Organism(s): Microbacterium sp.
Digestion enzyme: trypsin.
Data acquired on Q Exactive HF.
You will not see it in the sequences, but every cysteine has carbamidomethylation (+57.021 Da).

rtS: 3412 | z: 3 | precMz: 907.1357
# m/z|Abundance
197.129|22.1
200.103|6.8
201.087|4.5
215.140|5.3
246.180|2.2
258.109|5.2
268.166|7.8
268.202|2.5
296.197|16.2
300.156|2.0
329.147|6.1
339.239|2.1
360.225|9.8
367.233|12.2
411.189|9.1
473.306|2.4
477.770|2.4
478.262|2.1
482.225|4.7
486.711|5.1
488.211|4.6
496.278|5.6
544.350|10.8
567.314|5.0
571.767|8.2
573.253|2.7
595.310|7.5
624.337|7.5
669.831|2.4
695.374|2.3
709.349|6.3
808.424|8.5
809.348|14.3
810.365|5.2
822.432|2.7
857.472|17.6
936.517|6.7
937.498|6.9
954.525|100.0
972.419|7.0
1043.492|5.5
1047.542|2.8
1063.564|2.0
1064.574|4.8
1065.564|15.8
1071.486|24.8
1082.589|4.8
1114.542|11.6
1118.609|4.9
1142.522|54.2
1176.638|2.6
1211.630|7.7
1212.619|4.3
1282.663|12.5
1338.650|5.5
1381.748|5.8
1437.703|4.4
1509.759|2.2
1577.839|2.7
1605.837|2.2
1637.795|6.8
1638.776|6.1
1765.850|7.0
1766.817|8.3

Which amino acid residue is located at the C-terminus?
Lysine, written K.

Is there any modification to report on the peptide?
Yes, the peptide is modified: acetylation on the N-terminus.

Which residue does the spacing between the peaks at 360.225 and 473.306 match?
The interval measures 113.081 and matches leucine or isoleucine (L/I), residue mass 113.084.

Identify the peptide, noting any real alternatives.
[Acetyl]-SSDRPSHYVAPVVAEQPPTDAINVK 0.90

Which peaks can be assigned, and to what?
197.129  int. PV
201.087  int. AE
246.180  y2
258.109  int. EQ
268.166  int. VAP
296.197  int. PVV
300.156  int. VAE
329.147  int. AEQ
360.225  y3
367.233  int. VAPV
411.189  int. PPTD
473.306  y4
477.770  y9++
482.225  int. PPTDA
486.711  b8++
488.211  b4
496.278  int. PVVAE
544.350  y5
571.767  b10++
595.310  int. PPTDAI
624.337  int. PVVAEQ
669.831  b12++
809.348  b7
857.472  y8
936.517  y9-H2O
937.498  y9-NH3
954.525  y9
972.419  b8
1043.492  a9
1064.574  y10-H2O
1065.564  y10-NH3
1071.486  b9
1082.589  y10
1142.522  b10
1211.630  y11
1282.663  y12
1338.650  b12
1381.748  y13
1437.703  b13
1577.839  y15
1637.795  b15
1765.850  b16

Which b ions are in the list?
b4, b7, b8, b9, b10, b12, b13, b15 and b16.

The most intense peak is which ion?
The peak at m/z 954.525 belongs to y9, i.e. the last 9 residues (PPTDAINVK), charge 1+.

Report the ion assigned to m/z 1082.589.
m/z 1082.589 is identified as y10, representing the last 10 residues (QPPTDAINVK), charge 1+.

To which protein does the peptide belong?
ABC transporter permease (MLI01_17750, A0A4Y4B8Z2, Microbacterium maritypicum), residues 2 to 26.